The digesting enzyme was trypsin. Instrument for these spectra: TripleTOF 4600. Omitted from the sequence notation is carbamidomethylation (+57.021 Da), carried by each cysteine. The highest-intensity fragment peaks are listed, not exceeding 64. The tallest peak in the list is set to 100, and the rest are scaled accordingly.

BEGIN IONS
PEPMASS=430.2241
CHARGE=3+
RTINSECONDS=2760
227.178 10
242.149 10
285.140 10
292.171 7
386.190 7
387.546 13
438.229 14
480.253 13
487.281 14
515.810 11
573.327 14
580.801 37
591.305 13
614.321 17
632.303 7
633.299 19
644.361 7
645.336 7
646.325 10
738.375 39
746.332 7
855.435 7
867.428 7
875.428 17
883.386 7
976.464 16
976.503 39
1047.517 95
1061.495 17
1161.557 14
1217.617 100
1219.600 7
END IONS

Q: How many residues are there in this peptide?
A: Residue count: 12.

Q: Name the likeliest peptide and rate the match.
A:
* AGIATHFVESEK 0.99

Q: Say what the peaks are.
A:
242.149	b3
580.801	y10^2
591.305	y5
738.375	y6
875.428	y7
976.464	y8
1047.517	y9
1217.617	y11